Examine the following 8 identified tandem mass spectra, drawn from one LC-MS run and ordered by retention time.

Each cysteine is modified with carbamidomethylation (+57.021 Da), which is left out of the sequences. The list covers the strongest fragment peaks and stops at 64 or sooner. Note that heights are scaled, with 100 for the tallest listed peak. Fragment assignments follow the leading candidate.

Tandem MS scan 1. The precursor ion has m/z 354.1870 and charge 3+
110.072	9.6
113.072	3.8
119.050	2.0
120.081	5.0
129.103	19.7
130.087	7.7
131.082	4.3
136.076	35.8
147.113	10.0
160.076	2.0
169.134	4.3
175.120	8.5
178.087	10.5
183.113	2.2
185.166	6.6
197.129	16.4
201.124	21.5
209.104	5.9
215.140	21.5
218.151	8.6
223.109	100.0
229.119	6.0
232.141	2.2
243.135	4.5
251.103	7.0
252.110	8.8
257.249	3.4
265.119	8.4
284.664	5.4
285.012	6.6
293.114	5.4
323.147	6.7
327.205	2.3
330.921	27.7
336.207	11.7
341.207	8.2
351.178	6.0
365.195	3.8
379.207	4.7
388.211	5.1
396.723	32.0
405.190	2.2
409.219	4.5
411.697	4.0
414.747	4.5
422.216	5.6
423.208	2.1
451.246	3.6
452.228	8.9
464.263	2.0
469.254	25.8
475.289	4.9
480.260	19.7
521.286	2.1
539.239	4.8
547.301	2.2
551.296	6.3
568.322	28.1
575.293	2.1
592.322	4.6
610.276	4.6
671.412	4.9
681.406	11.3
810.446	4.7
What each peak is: 147.113 -> y1 +K, 218.151 -> y2 +A, 469.254 -> y4 +NH, 568.322 -> y5 +V, 284.664 -> y5(2+), 681.406 -> y6 +L, 341.207 -> y6(2+), 810.446 -> y7 +E, 251.103 -> b2 +SY, 129.103 -> y1-H2O, 130.087 -> y1-NH3, 201.124 -> y2-NH3, 452.228 -> y4-NH3, 551.296 -> y5-NH3, 396.723 -> y7-H2O(2+), 223.109 -> a2, 209.104 -> int. HA, 215.140 -> int. EL-CO, 243.135 -> int. EL, 252.110 -> int. NH, 265.119 -> int. YE-CO, 293.114 -> int. YE, 323.147 -> int. NHA, 327.205 -> int. LVN, 351.178 -> int. VNH, 422.216 -> int. VNHA, 464.263 -> int. LVNH, 110.072 -> imm(H), 136.076 -> imm(Y)
Putative peptide: SYELVNHAK
Probability correct: 0.99

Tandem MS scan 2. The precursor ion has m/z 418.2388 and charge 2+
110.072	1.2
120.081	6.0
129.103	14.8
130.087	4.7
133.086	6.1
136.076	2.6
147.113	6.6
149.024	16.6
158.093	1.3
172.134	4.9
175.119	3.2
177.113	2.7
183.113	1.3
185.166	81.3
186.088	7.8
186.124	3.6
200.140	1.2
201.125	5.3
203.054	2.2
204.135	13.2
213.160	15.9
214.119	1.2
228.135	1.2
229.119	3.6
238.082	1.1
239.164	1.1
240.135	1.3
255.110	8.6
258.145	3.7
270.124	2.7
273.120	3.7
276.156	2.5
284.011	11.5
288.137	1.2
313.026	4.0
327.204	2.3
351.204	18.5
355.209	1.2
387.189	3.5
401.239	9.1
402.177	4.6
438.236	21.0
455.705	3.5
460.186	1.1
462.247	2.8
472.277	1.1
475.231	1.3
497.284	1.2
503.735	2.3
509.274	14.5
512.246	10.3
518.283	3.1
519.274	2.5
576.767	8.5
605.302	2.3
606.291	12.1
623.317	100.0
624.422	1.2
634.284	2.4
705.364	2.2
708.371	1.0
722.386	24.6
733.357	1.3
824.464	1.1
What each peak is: 147.113 -> y1 +K, 204.135 -> y2 +G, 351.204 -> y3 +F, 438.236 -> y4 +S, 509.274 -> y5 +A, 623.317 -> y6 +N, 722.386 -> y7 +V, 213.160 -> b2 +LV, 327.204 -> b3 +N, 129.103 -> y1-H2O, 130.087 -> y1-NH3, 186.124 -> y2-H2O, 605.302 -> y6-H2O, 606.291 -> y6-NH3, 705.364 -> y7-NH3, 185.166 -> a2, 158.093 -> int. NA-CO, 186.088 -> int. NA, 214.119 -> int. VN, 255.110 -> int. NAS-H2O, 273.120 -> int. NAS, 120.081 -> imm(F)
Putative peptide: LVNASFGK
Probability correct: 0.99

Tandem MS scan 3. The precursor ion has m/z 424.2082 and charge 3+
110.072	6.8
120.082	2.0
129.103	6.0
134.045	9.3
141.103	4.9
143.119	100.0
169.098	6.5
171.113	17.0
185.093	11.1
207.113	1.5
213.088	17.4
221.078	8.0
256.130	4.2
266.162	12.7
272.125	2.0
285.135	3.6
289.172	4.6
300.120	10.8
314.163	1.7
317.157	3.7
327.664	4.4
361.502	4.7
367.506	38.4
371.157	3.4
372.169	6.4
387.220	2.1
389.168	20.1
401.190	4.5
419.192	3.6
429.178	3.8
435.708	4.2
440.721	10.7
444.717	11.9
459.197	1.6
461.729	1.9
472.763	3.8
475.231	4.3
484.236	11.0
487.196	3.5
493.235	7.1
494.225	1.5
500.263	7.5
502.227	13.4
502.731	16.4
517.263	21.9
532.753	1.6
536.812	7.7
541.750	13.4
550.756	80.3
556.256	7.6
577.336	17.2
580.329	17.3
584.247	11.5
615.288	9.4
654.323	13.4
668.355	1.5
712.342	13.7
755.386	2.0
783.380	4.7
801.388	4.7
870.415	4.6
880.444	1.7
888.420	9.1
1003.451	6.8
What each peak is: 134.045 -> y1 +D, 221.078 -> y2 +S, 389.168 -> y4 +PA, 517.263 -> y5 +K, 654.323 -> y6 +H, 327.664 -> y6(2+), 801.388 -> y7 +F, 888.420 -> y8 +S, 444.717 -> y8(2+), 1003.451 -> y9 +D, 502.227 -> y9(2+), 550.756 -> y10(2+) +P, 367.506 -> y10(3+), 171.113 -> b2 +GL, 371.157 -> y4-H2O, 783.380 -> y7-H2O, 870.415 -> y8-H2O, 435.708 -> y8-H2O(2+), 541.750 -> y10-H2O(2+), 143.119 -> a2, 141.103 -> int. PA-CO, 169.098 -> int. PA, 185.093 -> int. PD-CO, 213.088 -> int. PD, 256.130 -> int. PAS, 266.162 -> int. HK, 285.135 -> int. FH, 300.120 -> int. PDS, 372.169 -> int. SFH, 487.196 -> int. DSFH, 500.263 -> int. SFHK, 584.247 -> int. PDSFH, 712.342 -> int. PDSFHK, 110.072 -> imm(H), 120.082 -> imm(F), 502.731 -> y9(2+)+i
Putative peptide: GLPDSFHKPASD
Probability correct: 0.99

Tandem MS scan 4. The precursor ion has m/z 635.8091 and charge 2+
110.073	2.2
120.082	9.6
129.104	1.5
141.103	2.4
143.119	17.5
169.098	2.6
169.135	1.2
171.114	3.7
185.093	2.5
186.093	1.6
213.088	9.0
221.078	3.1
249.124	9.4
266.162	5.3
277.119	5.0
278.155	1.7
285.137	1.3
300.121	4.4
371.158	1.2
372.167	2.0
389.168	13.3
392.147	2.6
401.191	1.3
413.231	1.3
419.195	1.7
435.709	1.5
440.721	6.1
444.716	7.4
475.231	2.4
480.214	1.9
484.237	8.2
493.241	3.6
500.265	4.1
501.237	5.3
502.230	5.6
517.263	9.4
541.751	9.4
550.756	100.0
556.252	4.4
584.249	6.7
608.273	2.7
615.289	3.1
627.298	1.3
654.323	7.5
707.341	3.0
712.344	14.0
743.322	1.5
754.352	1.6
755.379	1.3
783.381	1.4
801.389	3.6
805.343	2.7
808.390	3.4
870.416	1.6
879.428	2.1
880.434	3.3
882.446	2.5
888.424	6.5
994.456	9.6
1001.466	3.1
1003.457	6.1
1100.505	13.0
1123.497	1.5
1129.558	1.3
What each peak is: 221.078 -> y2 +SD, 389.168 -> y4 +PA, 517.263 -> y5 +K, 654.323 -> y6 +H, 801.389 -> y7 +F, 888.424 -> y8 +S, 444.716 -> y8(2+), 1003.457 -> y9 +D, 502.230 -> y9(2+), 1100.505 -> y10 +P, 550.756 -> y10(2+), 171.114 -> b2 +GL, 754.352 -> b7, 882.446 -> b8 +K, 371.158 -> y4-H2O, 783.381 -> y7-H2O, 870.416 -> y8-H2O, 435.709 -> y8-H2O(2+), 541.751 -> y10-H2O(2+), 143.119 -> a2, 627.298 -> precursor-NH3(2+), 141.103 -> int. PA-CO, 169.098 -> int. PA, 185.093 -> int. PD-CO, 213.088 -> int. PD, 266.162 -> int. HK, 285.137 -> int. FH, 300.121 -> int. PDS, 372.167 -> int. SFH, 413.231 -> int. FHK, 500.265 -> int. SFHK, 584.249 -> int. PDSFH, 712.344 -> int. PDSFHK, 110.073 -> imm(H), 120.082 -> imm(F)
Putative peptide: GLPDSFHKPASD
Probability correct: 0.99

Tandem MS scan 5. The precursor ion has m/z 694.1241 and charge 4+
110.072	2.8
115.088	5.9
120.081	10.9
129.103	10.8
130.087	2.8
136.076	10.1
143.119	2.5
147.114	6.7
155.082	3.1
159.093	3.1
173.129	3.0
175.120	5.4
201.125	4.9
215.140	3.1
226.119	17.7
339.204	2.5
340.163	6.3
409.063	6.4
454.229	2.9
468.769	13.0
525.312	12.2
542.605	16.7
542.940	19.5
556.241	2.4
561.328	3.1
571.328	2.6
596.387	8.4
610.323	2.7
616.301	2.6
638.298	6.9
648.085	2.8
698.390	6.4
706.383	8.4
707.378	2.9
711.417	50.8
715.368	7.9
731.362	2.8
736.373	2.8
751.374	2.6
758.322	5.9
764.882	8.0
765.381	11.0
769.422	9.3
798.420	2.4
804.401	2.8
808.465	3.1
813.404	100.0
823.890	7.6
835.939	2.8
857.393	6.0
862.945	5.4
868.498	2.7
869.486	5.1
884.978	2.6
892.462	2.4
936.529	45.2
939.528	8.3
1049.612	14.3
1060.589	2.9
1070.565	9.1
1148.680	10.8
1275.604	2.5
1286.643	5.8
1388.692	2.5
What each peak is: 147.114 -> y1 +K, 561.328 -> y5, 698.390 -> y6 +H, 769.422 -> y7 +A, 868.498 -> y8 +V, 939.528 -> y9 +A, 1070.565 -> y10 +M, 1286.643 -> y12 +SE, 736.373 -> y15(2+) +GGA, 764.882 -> y16(2+) +G, 813.404 -> y17(2+) +P, 542.605 -> y17(3+), 862.945 -> y18(2+) +V, 596.387 -> b5, 711.417 -> b6 +D, 808.465 -> b7 +P, 936.529 -> b8 +Q, 468.769 -> b8(2+), 1049.612 -> b9 +L, 525.312 -> b9(2+), 1148.680 -> b10 +V, 129.103 -> y1-H2O, 130.087 -> y1-NH3, 804.401 -> y17-H2O(2+), 155.082 -> int. PG, 215.140 -> int. LT, 226.119 -> int. PQ, 339.204 -> int. PQL, 340.163 -> int. PGGGA, 454.229 -> int. LDPQ, 110.072 -> imm(H), 542.940 -> y17(3+)+i, 765.381 -> y16(2+)+i
Putative peptide: RNVLLDPQLVPGGGASEMAVAHALTEK
Probability correct: 0.99

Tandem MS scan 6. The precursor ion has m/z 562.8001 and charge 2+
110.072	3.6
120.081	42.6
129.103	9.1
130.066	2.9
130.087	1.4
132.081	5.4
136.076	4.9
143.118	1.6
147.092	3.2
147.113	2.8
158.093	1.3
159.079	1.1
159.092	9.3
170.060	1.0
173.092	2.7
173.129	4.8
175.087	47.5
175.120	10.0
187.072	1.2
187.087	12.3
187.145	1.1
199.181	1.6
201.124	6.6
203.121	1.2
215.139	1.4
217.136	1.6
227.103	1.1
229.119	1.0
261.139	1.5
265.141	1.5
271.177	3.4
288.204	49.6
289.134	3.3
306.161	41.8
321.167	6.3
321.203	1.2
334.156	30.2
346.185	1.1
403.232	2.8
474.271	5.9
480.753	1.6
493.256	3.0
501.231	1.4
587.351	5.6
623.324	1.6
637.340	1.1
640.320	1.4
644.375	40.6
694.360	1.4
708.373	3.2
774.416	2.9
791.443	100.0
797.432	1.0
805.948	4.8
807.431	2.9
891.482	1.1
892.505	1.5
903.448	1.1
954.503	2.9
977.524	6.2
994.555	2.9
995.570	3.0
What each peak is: 175.120 -> y1 +R, 288.204 -> y2 +I, 403.232 -> y3 +D, 474.271 -> y4 +A, 587.351 -> y5 +L, 644.375 -> y6 +G, 791.443 -> y7 +F, 977.524 -> y8 +W, 334.156 -> b2 +FW, 158.093 -> y1-NH3, 271.177 -> y2-NH3, 774.416 -> y7-NH3, 480.753 -> y8-NH3(2+), 306.161 -> a2, 159.079 -> int. AD-CO, 187.072 -> int. AD, 201.124 -> int. DI-CO, 229.119 -> int. DI, 120.081 -> imm(F), 159.092 -> imm(W)
Putative peptide: FWFGLADIR
Probability correct: 0.99

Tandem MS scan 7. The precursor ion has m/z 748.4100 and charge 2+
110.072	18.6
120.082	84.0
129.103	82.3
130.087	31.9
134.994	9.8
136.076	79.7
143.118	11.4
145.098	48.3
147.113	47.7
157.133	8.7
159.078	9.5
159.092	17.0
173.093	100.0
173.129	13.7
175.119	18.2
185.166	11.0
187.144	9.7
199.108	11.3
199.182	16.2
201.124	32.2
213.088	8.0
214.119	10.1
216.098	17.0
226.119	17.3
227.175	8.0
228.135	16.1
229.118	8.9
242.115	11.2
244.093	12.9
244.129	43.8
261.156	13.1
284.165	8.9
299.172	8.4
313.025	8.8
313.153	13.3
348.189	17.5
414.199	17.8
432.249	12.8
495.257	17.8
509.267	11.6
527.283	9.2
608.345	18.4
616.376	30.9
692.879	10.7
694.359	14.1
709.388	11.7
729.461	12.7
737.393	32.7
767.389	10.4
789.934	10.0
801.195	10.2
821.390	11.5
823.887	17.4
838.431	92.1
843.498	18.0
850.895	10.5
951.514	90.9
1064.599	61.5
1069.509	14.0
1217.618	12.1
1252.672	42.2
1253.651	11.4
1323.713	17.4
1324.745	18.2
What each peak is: 147.113 -> y1 +K, 261.156 -> y2 +N, 348.189 -> y3 +S, 495.257 -> y4 +F, 608.345 -> y5 +L, 737.393 -> y6 +E, 838.431 -> y7 +T, 951.514 -> y8 +L, 1064.599 -> y9 +L, 1252.672 -> y11 +ST, 1323.713 -> y12 +A, 173.093 -> b2 +TA, 244.129 -> b3 +A, 129.103 -> y1-H2O, 130.087 -> y1-NH3, 226.119 -> b3-H2O, 313.153 -> b4-H2O, 414.199 -> b5-H2O, 527.283 -> b6-H2O, 145.098 -> a2, 159.078 -> int. AS, 199.182 -> int. LL-CO, 227.175 -> int. LL, 120.082 -> imm(F)
Putative peptide: TAASTLLTELFSNK
Probability correct: 0.99

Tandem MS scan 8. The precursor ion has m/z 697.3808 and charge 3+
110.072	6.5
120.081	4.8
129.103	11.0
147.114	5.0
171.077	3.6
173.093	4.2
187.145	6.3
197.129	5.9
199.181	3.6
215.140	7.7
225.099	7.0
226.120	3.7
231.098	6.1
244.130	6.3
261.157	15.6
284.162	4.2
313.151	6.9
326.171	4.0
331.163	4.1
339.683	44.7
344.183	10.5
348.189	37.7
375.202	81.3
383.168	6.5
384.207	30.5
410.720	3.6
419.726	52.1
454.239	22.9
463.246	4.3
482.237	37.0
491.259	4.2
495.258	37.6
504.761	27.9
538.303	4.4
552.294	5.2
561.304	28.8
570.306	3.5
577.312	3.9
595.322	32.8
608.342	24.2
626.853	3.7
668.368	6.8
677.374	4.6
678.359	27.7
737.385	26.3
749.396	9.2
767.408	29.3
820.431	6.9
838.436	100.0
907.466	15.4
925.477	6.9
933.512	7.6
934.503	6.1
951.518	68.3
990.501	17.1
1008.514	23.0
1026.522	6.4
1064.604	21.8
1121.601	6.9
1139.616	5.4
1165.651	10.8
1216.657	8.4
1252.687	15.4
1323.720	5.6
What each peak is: 147.114 -> y1 +K, 261.157 -> y2 +N, 348.189 -> y3 +S, 495.258 -> y4 +F, 608.342 -> y5 +L, 737.385 -> y6 +E, 951.518 -> y8 +LT, 1064.604 -> y9 +L, 1165.651 -> y10 +T, 1323.720 -> y12 +AS, 933.512 -> y18(2+), 225.099 -> b2 +HS, 383.168 -> b4 +SA, 482.237 -> b5 +V, 595.322 -> b6 +I, 767.408 -> b8 +TA, 384.207 -> b8(2+), 419.726 -> b9(2+) +A, 925.477 -> b10 +S, 463.246 -> b10(2+), 1026.522 -> b11 +T, 1139.616 -> b12 +L, 570.306 -> b12(2+), 1252.687 -> b13 +L, 626.853 -> b13(2+), 677.374 -> b14(2+) +T, 129.103 -> y1-H2O, 244.130 -> y2-NH3, 331.163 -> y3-NH3, 577.312 -> b6-H2O, 678.359 -> b7-H2O, 339.683 -> b7-H2O(2+), 749.396 -> b8-H2O, 375.202 -> b8-H2O(2+), 820.431 -> b9-H2O, 410.720 -> b9-H2O(2+), 907.466 -> b10-H2O, 454.239 -> b10-H2O(2+), 1008.514 -> b11-H2O, 504.761 -> b11-H2O(2+), 1121.601 -> b12-H2O, 561.304 -> b12-H2O(2+), 668.368 -> b14-H2O(2+), 173.093 -> int. TA, 187.145 -> int. IT-CO, 197.129 -> int. IT-H2O, 215.140 -> int. IT, 231.098 -> int. TE, 326.171 -> int. LTE-H2O, 344.183 -> int. LTE, 110.072 -> imm(H), 120.081 -> imm(F)
Putative peptide: HSSAVITAASTLLTELFSNK
Probability correct: 0.99

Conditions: Sample source (organism): Homo sapiens. The fragments were produced by HCD.